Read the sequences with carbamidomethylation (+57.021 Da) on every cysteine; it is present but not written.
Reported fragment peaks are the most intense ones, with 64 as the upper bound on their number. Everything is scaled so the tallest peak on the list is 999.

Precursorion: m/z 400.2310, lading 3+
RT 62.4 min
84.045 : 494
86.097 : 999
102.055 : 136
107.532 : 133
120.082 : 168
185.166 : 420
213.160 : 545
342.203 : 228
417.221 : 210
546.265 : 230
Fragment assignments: {"y3": 417.22, "y4": 546.27, "b2": 213.16, "b3": 342.20, "a2": 185.17, "imm. E-H2O": 84.05, "imm. L/I": 86.10, "imm. E": 102.06}
Possible identities:
1) VLEVLVEQNR (0.90)
Mods: none
Elemental formula: C52H91N15O17
Theoretical neutral mass: 1197.6717 Da
Error: -0.5 ppm
Bond coverage: 4 of 9
Neutral mass: 1197.671 Da

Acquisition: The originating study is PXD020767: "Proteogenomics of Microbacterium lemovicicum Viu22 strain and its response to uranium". Sample origin: Microbacterium sp. LEw-1055. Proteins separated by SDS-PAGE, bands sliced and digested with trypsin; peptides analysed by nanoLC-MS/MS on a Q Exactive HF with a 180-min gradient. Experimental condition: strain: Viu22. The protease here was trypsin. The spectra were recorded on Q Exactive HF.